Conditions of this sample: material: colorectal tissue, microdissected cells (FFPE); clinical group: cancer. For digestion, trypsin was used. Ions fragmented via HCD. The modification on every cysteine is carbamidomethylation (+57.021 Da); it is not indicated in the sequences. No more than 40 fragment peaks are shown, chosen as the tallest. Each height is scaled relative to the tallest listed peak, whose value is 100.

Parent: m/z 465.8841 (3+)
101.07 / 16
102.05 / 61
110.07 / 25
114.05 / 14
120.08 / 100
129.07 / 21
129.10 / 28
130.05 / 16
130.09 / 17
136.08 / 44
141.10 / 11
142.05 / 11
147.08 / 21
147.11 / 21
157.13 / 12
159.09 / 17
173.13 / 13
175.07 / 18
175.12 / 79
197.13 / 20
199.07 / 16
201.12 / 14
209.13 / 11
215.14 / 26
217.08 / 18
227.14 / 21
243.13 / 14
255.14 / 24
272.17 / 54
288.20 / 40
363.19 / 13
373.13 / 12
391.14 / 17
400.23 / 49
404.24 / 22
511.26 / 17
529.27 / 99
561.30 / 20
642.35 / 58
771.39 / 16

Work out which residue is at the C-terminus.
That is arginine (R).

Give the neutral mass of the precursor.
From (m/z − 1.00728) × 3 we get 1394.630 Da.

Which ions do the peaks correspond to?
y1 +R = 175.12 | y2 +P = 272.17 | y3 +Q = 400.23 | y4 +E = 529.27 | y5 +L = 642.35 | b2 +SS = 175.07 | b4 +TD = 391.14 | y2-NH3 = 255.14 | y4-H2O = 511.26 | b4-H2O = 373.13 | a2 = 147.08 | int. TD-H2O = 199.07 | int. EL-CO = 215.14 | int. TD = 217.08 | int. EL = 243.13 | immonium Q = 101.07 | immonium E = 102.05 | immonium F = 120.08

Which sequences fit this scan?
SSTDFSELEQPR
Est. probability: 0.99
Next best: none in contention

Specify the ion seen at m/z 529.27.
m/z 529.27 is assigned as y4, that is, the last 4 residues (EQPR), charge 1+.

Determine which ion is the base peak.
That's immonium F at m/z 120.08, in other words the immonium ion of phenylalanine.